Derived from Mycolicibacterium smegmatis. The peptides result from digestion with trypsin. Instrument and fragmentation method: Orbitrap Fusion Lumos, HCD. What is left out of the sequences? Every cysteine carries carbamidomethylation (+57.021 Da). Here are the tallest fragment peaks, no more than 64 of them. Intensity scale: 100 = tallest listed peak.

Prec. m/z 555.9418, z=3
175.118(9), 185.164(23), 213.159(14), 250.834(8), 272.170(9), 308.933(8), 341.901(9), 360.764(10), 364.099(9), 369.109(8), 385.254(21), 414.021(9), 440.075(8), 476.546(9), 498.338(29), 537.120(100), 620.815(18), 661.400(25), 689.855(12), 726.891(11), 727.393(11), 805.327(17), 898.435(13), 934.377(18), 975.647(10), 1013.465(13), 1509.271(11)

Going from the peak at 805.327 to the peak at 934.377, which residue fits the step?
The gap amounts to 129.050; the matching residue is glutamate (E) at residue mass 129.043.

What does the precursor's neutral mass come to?
The neutral mass is 1664.804 Da, from (m/z − 1.00728) × 3.

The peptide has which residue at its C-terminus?
Residue: arginine (R).

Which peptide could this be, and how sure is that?
  ERMMAGEEAYLLPR (0.99)

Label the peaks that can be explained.
mz,ion
175.118,y1
272.170,y2
385.254,y3
498.338,y4
661.400,y5
805.327,b7
934.377,b8